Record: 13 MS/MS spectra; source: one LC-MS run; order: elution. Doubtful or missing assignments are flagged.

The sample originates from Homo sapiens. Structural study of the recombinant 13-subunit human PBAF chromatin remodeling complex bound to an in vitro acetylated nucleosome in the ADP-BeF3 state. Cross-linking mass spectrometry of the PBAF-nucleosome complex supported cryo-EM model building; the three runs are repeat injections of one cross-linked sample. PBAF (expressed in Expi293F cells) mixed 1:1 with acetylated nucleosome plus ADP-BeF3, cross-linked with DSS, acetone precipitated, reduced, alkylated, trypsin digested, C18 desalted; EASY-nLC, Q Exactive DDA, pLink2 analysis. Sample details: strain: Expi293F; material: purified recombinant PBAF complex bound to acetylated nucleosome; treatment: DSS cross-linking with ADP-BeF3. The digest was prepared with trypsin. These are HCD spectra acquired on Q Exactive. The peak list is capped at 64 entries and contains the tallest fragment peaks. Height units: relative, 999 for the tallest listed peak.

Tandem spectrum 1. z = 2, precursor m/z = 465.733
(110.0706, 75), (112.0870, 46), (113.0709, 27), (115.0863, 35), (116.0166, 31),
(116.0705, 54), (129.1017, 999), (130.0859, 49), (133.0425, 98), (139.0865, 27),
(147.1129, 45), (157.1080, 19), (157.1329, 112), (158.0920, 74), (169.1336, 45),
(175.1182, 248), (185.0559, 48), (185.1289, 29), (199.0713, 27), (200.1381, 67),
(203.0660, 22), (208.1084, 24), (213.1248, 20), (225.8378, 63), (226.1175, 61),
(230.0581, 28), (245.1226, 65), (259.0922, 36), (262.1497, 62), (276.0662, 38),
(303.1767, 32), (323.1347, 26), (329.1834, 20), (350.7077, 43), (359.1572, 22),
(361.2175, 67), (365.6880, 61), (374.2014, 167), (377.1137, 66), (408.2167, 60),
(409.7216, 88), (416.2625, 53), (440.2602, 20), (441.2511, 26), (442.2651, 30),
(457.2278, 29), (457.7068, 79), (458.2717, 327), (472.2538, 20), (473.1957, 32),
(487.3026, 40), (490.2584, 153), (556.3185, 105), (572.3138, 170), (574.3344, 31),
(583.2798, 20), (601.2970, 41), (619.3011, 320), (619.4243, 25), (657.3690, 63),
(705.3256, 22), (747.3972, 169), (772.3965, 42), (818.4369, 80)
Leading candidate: DDKNPVSR
Estimated confidence: very high, 99%
Runners-up: n/a
Annotated peaks:
175.12 y(1)
262.15 y(2)
361.22 y(3)
458.27 y(4)
572.31 y(5)
350.71 y(6) 2+
408.22 y(7) 2+
359.16 b(3)
473.20 b(4)
157.11 y(1)-H2O
158.09 y(1)-NH3
245.12 y(2)-NH3
440.26 y(4)-H2O
203.07 a(2)
112.09 imm. R-NH3

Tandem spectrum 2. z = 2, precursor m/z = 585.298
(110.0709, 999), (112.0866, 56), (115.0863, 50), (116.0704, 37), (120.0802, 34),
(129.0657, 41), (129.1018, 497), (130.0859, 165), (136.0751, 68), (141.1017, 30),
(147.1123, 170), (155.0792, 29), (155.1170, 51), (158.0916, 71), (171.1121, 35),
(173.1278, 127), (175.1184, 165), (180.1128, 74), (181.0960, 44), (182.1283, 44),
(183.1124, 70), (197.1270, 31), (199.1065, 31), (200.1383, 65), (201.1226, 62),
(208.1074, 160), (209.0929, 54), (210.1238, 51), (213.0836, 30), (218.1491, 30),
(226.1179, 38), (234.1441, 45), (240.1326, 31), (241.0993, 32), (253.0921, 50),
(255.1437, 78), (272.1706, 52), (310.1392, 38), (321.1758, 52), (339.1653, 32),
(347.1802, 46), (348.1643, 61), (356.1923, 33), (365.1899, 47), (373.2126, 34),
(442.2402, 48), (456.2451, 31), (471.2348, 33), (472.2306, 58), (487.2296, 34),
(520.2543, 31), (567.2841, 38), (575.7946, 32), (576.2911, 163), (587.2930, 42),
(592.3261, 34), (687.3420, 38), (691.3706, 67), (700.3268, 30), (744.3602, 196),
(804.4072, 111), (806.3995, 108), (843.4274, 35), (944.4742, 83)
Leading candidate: QPTVGGTSS[-18.0106]TPR
Estimated confidence: moderate, 70%
Runners-up: QPTVGGT[-18.0106]SSTPR (very low, 5%); QPTVGGTS[-18.0106]STPR (very low, 5%); QPTVGGTSST[-18.0106]PR (very low, 5%)
The site of the modification is ambiguous.
Annotated peaks (top candidate):
175.12 y(1)
272.17 y(2)
442.24 y(4)
687.34 y(7)
744.36 y(8)
843.43 y(9)
944.47 y(10)
226.12 b(2)
158.09 y(1)-NH3
255.14 y(2)-NH3
356.19 y(3)-NH3
208.11 b(2)-H2O
209.09 b(2)-NH3
310.14 b(3)-NH3
576.29 prec-H2O 2+
112.09 imm. R-NH3

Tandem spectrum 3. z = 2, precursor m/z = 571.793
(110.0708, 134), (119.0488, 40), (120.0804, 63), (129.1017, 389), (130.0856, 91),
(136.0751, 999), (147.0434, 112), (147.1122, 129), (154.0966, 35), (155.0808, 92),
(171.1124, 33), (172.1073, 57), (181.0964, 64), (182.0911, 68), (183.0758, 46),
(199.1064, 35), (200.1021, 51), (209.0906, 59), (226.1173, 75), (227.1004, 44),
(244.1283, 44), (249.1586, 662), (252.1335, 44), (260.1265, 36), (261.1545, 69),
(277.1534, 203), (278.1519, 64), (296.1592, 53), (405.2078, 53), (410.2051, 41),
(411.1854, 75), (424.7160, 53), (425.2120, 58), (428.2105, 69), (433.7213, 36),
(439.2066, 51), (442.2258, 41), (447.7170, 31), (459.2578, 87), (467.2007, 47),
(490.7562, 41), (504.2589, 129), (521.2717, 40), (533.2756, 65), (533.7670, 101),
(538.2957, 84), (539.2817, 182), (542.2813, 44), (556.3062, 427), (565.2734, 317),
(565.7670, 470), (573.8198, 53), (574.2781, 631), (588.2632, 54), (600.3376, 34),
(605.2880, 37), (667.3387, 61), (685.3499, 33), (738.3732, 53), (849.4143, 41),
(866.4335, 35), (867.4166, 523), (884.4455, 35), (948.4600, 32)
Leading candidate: none found

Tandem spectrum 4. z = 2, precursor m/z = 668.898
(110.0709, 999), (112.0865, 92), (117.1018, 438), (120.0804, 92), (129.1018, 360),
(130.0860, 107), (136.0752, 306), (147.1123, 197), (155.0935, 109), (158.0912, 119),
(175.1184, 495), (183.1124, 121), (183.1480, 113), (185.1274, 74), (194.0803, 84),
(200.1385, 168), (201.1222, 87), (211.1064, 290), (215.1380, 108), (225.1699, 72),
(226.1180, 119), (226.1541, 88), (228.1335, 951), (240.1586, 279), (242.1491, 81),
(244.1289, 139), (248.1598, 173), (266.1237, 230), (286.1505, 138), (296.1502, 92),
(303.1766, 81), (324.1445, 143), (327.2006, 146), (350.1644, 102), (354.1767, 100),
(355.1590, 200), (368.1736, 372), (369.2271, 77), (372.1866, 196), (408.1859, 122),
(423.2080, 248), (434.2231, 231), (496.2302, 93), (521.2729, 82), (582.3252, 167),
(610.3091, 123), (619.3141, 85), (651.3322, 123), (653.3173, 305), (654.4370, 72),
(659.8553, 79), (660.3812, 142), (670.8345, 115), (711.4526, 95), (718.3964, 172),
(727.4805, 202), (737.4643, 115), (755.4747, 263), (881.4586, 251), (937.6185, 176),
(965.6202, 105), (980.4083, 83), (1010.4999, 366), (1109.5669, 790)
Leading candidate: RILLTGTPLQN[-17.0265]K
Estimated confidence: very low, 20%
Runners-up: RLLLTGTPLQN[-17.0265]K (very low, 20%)
The I/L forms fit the peaks equally well.
Annotated peaks (top candidate):
147.11 y(1)
244.13 y(2)
372.19 y(3)
582.33 y(5)
654.44 b(6)
755.47 b(7)
965.62 b(9)
129.10 y(1)-H2O
130.09 y(1)-NH3
226.12 y(2)-H2O
354.18 y(3)-H2O
355.16 y(3)-NH3
737.46 b(7)-H2O
727.48 a(7)
937.62 a(9)
660.38 prec-NH3 2+
112.09 imm. R-NH3

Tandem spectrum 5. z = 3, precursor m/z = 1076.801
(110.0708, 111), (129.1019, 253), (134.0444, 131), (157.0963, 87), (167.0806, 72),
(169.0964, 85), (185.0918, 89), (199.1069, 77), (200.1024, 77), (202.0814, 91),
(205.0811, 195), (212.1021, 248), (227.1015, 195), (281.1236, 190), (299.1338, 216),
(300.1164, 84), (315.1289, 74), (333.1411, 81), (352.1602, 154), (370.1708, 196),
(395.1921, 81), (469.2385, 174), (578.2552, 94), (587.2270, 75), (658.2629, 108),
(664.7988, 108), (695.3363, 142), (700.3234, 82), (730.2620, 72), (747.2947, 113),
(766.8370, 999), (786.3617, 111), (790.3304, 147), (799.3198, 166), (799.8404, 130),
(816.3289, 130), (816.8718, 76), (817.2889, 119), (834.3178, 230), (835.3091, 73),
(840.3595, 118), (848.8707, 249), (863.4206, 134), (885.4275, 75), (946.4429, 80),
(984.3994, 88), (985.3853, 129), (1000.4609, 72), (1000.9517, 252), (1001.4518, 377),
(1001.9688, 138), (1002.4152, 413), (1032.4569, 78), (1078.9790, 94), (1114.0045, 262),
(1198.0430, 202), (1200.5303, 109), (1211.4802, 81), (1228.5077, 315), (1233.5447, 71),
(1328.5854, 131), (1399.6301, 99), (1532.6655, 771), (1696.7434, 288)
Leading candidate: QENSSNSSPAPEPNSAVPSDGTEAKVDEAQAD
Estimated confidence: high, 90%
Runners-up: n/a
Annotated peaks:
134.04 y(1)
205.08 y(2)
333.14 y(3)
946.44 y(9)
1233.54 y(12)
1532.67 y(15)
766.84 y(15) 2+
1000.95 y(20) 2+
1114.00 y(22) 2+
1198.04 y(24) 2+
747.29 b(7)
834.32 b(8)
1002.42 b(10)
1228.51 b(12)
1696.74 b(17)
315.13 y(3)-H2O
730.26 b(7)-NH3
817.29 b(8)-NH3
984.40 b(10)-H2O
985.39 b(10)-NH3
1211.48 b(12)-NH3
157.10 int(SP-CO)
167.08 int(SP-H2O)
169.10 int(PA)
185.09 int(SP)
199.11 int(PE-CO)
200.10 int(AQ)
202.08 int(NS)
212.10 int(PN)
227.10 int(PE)
281.12 int(PNS-H2O)
299.13 int(PNS)
300.12 int(PSD)
370.17 int(PNSA)
395.19 int(PAPE)
469.24 int(PNSAV)
587.23 int(PSDGTE)
1001.45 y(20) 2+ isotope

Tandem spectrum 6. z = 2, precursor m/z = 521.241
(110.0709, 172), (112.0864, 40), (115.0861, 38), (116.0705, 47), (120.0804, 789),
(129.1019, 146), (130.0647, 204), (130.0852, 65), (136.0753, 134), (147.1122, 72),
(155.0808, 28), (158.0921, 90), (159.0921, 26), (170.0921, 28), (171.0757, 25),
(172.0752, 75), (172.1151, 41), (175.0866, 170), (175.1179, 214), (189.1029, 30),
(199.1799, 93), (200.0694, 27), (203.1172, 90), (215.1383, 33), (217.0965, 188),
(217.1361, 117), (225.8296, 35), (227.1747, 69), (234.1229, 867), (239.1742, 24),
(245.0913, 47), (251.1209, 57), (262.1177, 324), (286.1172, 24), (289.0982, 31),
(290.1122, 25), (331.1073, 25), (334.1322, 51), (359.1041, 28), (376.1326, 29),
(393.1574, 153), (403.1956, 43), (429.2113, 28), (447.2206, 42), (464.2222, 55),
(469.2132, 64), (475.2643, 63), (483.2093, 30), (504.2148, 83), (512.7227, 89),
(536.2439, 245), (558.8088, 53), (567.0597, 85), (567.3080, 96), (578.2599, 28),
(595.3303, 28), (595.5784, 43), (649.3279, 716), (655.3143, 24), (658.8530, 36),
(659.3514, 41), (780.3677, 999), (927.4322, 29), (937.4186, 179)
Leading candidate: NFMID[-18.0106]TYR
Estimated confidence: low, 50%
Runners-up: NFMIDT[-18.0106]YR (low, 40%)
The site of the modification is ambiguous.
Annotated peaks (top candidate):
175.12 y(1)
536.24 y(4)
649.33 y(5)
780.37 y(6)
927.43 y(7)
464.22 y(7) 2+
262.12 b(2)
393.16 b(3)
158.09 y(1)-NH3
245.09 b(2)-NH3
376.13 b(3)-NH3
234.12 a(2)
112.09 imm. R-NH3
120.08 imm. F
136.08 imm. Y

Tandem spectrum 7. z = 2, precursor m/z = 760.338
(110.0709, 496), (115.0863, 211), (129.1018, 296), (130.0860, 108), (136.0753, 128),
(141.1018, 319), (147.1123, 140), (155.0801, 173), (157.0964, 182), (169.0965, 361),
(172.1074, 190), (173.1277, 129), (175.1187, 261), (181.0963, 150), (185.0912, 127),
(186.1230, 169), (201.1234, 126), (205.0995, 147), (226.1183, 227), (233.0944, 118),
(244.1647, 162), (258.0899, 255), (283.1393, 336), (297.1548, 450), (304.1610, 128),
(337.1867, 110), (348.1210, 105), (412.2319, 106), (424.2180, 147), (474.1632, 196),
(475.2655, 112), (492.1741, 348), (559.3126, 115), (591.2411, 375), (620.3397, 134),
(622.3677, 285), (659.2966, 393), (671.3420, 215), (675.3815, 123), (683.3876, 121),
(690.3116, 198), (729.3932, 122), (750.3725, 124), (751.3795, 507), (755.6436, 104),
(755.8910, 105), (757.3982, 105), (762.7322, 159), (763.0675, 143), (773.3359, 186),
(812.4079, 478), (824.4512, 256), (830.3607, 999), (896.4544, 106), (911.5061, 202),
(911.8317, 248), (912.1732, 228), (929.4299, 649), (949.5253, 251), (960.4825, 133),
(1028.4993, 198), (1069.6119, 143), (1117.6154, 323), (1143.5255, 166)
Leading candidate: [+43.0058]-TMTDVVGNPEEER
Estimated confidence: high, 90%
Runners-up: n/a
Annotated peaks:
175.12 y(1)
304.16 y(2)
659.30 y(5)
773.34 y(6)
830.36 y(7)
929.43 y(8)
1028.50 y(9)
1143.53 y(10)
492.17 b(4)
591.24 b(5)
690.31 b(6)
258.09 b(2)-H2O
474.16 b(4)-H2O
348.12 int(MTD)

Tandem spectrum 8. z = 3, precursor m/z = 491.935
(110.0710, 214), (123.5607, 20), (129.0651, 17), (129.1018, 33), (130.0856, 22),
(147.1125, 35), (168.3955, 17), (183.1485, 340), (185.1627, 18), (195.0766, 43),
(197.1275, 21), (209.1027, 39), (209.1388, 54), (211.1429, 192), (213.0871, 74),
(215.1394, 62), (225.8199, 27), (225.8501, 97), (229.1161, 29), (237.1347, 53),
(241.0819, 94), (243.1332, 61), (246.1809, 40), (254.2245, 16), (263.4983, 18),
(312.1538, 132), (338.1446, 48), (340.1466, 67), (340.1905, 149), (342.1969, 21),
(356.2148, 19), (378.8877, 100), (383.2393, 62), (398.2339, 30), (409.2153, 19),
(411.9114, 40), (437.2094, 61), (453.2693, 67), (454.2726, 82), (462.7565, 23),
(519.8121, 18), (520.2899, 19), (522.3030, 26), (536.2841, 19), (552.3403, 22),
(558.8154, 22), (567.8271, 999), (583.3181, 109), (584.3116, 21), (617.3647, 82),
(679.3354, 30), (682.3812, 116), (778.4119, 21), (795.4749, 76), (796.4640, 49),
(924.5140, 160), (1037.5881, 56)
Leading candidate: [-18.0106]-EEVPLELVEAHVK
Estimated confidence: moderate, 75%
Runners-up: n/a
Annotated peaks:
147.11 y(1)
246.18 y(2)
383.24 y(3)
454.27 y(4)
583.32 y(5)
682.38 y(6)
795.47 y(7)
398.23 y(7) 2+
924.51 y(8)
462.76 y(8) 2+
1037.59 y(9)
567.83 y(10) 2+
378.89 y(10) 3+
617.36 y(11) 2+
411.91 y(11) 3+
241.08 b(2)
340.15 b(3)
437.21 b(4)
679.34 b(6)
129.10 y(1)-H2O
130.09 y(1)-NH3
558.82 y(10)-H2O 2+
213.09 a(2)
312.15 a(3)
183.15 int(PL-CO)
197.13 int(VP)
209.10 int(AH)
209.14 int(HV-CO)
211.14 int(PL)
215.14 int(LE-CO)
229.12 int(EV)
237.13 int(HV)
243.13 int(LE)
338.14 int(EAH)
356.21 int(LEL)
453.27 int(PLEL)
552.34 int(PLELV)
110.07 imm. H

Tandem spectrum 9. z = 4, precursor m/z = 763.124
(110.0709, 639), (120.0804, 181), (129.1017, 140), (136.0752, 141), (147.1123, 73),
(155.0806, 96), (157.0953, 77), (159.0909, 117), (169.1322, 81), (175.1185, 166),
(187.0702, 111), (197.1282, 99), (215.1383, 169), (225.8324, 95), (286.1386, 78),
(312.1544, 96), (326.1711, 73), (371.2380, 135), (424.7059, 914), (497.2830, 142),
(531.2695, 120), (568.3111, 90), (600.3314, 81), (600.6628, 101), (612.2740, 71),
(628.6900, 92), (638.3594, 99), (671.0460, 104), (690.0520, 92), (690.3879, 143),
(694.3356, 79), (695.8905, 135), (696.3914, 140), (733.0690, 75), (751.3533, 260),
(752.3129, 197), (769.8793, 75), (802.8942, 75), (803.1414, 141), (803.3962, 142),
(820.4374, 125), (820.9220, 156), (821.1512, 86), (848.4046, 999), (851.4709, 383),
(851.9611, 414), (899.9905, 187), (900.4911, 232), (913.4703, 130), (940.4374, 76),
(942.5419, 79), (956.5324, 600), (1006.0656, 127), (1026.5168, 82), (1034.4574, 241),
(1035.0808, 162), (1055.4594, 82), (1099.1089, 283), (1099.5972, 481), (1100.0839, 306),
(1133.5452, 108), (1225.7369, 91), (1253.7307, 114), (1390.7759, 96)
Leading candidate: KMHQIC[+57.0215]VLHHEIIWPAGFVC[+57.0215]DGC[+57.0215]LK as its M+1 isotope
Estimated confidence: low, 60%
Runners-up: n/a
Annotated peaks:
147.11 y(1)
752.31 y(6)
1055.46 y(9)
612.27 y(11) 2+
820.44 b(13) 2+
913.47 b(14) 2+
129.10 y(1)-H2O
110.07 imm. H
120.08 imm. F
159.09 imm. W

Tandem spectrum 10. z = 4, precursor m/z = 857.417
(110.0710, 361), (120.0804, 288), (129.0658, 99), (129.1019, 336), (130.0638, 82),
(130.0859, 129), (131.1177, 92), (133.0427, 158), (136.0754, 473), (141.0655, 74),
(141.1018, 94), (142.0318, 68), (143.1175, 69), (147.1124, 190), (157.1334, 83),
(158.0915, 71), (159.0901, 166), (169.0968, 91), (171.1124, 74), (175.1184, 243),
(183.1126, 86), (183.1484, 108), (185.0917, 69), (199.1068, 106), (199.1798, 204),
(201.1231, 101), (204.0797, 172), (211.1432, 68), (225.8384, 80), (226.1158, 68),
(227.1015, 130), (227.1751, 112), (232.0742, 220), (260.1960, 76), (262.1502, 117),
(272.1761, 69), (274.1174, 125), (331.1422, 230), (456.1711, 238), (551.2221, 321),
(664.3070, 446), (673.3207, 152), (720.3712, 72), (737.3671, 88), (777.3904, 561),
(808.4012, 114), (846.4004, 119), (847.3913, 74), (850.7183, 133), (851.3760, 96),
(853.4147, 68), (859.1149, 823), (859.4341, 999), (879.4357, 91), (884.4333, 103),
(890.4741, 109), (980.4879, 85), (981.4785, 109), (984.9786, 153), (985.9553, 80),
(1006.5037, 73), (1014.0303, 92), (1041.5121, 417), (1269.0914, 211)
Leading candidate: C[+57.0215]AVLSFK[+57.0215]DFLSC[+57.0215]RPTEIPENDILLC[+57.0215]ESR
Estimated confidence: very low, 25%
Runners-up: C[+57.0215]AVLSFKDFLSC[+57.0215]RPTE[+57.0215]IPENDILLC[+57.0215]ESR (very low, 5%)
The site of the modification is ambiguous.
Annotated peaks (top candidate):
175.12 y(1)
262.15 y(2)
551.22 y(4)
664.31 y(5)
777.39 y(6)
890.47 y(7)
673.32 y(11) 2+
232.07 b(2)
331.14 b(3)
1041.51 b(17) 2+
1269.09 b(21) 2+
846.40 b(21) 3+
158.09 y(1)-NH3
884.43 y(15)-H2O 2+
133.04 a(1)
204.08 a(2)
456.17 int(PEND)
120.08 imm. F

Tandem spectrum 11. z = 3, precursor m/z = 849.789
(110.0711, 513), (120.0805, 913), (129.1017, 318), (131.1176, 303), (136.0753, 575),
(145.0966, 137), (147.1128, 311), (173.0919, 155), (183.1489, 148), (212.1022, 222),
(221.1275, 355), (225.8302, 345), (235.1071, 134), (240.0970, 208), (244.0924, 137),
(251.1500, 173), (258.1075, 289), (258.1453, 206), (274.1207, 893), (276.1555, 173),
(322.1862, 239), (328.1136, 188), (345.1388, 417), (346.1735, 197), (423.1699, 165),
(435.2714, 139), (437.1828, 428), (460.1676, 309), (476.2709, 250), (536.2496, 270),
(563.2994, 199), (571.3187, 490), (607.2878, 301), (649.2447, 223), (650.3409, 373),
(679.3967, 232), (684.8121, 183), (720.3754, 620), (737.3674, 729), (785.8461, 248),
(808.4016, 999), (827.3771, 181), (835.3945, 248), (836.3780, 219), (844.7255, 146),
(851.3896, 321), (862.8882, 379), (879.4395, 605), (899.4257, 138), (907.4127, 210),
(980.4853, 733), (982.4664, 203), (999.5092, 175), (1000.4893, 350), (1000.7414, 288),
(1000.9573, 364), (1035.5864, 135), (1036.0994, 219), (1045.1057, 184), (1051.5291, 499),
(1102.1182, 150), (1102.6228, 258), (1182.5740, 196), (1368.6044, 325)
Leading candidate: LHALLMPPEPIIINHVISVDPND
Estimated confidence: moderate, 80%
Runners-up: n/a
Annotated peaks:
345.14 y(3)
460.17 y(4)
251.15 b(2)
322.19 b(3)
435.27 b(4)
679.40 b(6)
1102.12 b(20) 2+
328.11 y(3)-NH3
1036.10 b(19)-NH3 2+
110.07 imm. H
1102.62 b(20) 2+ isotope

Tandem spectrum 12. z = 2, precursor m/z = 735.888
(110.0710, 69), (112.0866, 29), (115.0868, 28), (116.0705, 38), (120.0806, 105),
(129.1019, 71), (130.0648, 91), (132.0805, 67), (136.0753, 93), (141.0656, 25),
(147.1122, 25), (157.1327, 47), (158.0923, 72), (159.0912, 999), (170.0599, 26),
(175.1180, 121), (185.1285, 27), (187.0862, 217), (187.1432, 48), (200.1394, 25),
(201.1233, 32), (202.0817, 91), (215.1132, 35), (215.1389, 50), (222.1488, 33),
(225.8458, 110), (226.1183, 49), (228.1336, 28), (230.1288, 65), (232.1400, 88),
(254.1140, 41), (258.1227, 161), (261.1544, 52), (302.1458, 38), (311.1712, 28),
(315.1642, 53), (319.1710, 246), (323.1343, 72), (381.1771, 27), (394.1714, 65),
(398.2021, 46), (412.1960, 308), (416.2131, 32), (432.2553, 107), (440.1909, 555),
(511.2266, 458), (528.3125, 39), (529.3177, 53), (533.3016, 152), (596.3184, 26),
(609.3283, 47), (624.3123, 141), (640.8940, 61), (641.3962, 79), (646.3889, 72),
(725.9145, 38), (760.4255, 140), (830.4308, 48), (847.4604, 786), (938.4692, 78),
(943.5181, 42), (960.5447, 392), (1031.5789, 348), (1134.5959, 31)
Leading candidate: [-18.0106]-EAAWAISNLTISGR
Estimated confidence: moderate, 75%
Runners-up: n/a
Annotated peaks:
175.12 y(1)
232.14 y(2)
319.17 y(3)
432.26 y(4)
533.30 y(5)
646.39 y(6)
760.43 y(7)
847.46 y(8)
960.54 y(9)
1031.58 y(10)
609.33 y(11) 2+
254.11 b(3)
440.19 b(4)
511.23 b(5)
624.31 b(6)
938.47 b(9)
158.09 y(1)-NH3
215.11 y(2)-NH3
302.15 y(3)-NH3
830.43 y(8)-NH3
943.52 y(9)-NH3
1134.60 b(11)-H2O
226.12 a(3)
412.20 a(4)
596.32 a(6)
157.13 int(AI-CO)
185.13 int(AI)
187.14 int(LT-CO)
200.14 int(NL-CO)
201.12 int(IS)
202.08 int(SN)
215.14 int(LT)
228.13 int(NL)
230.13 int(AW-CO)
258.12 int(AW)
315.16 int(ISN)
416.21 int(SNLT)
112.09 imm. R-NH3
159.09 imm. W

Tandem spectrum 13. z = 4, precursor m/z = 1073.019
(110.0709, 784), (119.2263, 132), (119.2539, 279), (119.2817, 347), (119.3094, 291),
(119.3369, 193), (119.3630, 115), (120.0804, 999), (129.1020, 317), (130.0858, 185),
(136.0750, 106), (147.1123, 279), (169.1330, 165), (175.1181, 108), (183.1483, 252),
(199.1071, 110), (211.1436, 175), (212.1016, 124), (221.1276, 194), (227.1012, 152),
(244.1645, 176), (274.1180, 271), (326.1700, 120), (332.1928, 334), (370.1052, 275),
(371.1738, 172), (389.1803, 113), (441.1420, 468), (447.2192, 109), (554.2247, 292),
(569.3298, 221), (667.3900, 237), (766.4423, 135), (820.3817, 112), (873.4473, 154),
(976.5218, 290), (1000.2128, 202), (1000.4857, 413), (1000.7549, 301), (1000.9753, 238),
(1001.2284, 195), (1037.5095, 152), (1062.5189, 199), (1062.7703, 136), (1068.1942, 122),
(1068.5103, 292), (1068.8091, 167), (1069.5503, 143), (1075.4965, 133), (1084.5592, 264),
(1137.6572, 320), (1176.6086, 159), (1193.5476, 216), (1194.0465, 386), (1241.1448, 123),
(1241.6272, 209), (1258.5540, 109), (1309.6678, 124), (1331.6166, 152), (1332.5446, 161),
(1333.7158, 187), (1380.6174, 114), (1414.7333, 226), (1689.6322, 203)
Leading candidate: [+43.0058]-TFPLC[+57.0215]FDDHDPAVIHENASQPEVLVPIRLDMEIDGQK
Estimated confidence: very low, 35%
Runners-up: n/a
Annotated peaks:
147.11 y(1)
332.19 y(3)
447.22 y(4)
820.38 y(7)
1414.73 y(12)
976.52 y(17) 2+
1176.61 y(21) 2+
1241.14 y(22) 2+
1309.67 y(23) 2+
873.45 y(23) 3+
389.18 b(3)
129.10 y(1)-H2O
130.09 y(1)-NH3
274.12 b(2)-H2O
371.17 b(3)-H2O
1068.51 prec-H2O 4+
326.17 int(PEV)
110.07 imm. H
120.08 imm. F